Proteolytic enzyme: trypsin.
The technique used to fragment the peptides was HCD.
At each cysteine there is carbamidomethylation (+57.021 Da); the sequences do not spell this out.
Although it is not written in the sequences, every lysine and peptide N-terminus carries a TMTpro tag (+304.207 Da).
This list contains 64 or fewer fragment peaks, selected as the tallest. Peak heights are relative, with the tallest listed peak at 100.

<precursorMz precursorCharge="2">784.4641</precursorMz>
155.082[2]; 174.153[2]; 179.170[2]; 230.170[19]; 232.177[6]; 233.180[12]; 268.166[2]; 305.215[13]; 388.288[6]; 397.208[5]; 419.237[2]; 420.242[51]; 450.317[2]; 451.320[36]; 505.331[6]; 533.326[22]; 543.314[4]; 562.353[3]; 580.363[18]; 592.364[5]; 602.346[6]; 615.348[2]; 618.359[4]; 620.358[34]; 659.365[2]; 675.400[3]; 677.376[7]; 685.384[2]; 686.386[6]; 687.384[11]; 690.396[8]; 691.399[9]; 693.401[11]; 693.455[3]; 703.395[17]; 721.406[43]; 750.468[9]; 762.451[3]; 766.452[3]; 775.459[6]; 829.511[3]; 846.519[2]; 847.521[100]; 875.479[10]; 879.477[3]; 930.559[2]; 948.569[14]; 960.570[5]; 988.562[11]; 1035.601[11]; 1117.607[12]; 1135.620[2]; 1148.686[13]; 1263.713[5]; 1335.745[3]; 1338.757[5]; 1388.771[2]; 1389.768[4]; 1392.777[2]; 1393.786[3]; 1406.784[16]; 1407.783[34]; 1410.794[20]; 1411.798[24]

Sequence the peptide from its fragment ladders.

Precursor at m/z 784.4641 and 2+, hence neutral mass 1566.914 Da.

y series, read from the C-terminus, beginning at water plus a proton (19.018):
y1 451.320: +432.302 = K(+304.21)
y2 580.363: +129.043 = E
y4 750.468: +170.105 = possibly A + V, or G + L/I
y5 847.521: +97.053 = P
y6 948.569: +101.048 = T
y7 1035.601: +87.032 = S
y8 1148.686: +113.085 = L/I
Between the last y ion and the whole peptide (MH+): 419.23 = D with the terminal +304.21

b series from the N-terminal end, starting value H+ (1.007):
b1 420.242: +419.235 = D with the terminal +304.21
b2 533.326: +113.084 = L/I
b3 620.358: +87.032 = S
b4 721.406: +101.048 = T
b6 875.479: +154.073 = possibly G + P
b7 988.562: +113.083 = L/I
b8 1117.607: +129.045 = E
Last b -> MH+ - H2O (whole peptide): 432.30 = K(+304.21)

b 875.479 plus y 750.468 differs from the neutral mass plus two protons by 57.02 = G

The peptide DLSTPGLEK is the match, with a theoretical mass of 1566.911 Da. Caveat: nothing in these steps tells L from I.

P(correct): 0.99
Labelled peaks: 155.082 = PG internal; 268.166 = PGL internal; 305.215 = intact tag; 397.208 = PGLE internal; 420.242 = b1; 451.320 = y1; 505.331 = a2; 533.326 = b2; 562.353 = y2-H2O; 580.363 = y2; 592.364 = a3; 602.346 = b3-H2O; 620.358 = b3; 703.395 = b4-H2O; 721.406 = b4; 750.468 = y4; 775.459 = p-H2O++; 829.511 = y5-H2O; 847.521 = y5; 875.479 = b6; 930.559 = y6-H2O; 948.569 = y6; 960.570 = a7; 988.562 = b7; 1035.601 = y7; 1117.607 = b8; 1148.686 = y8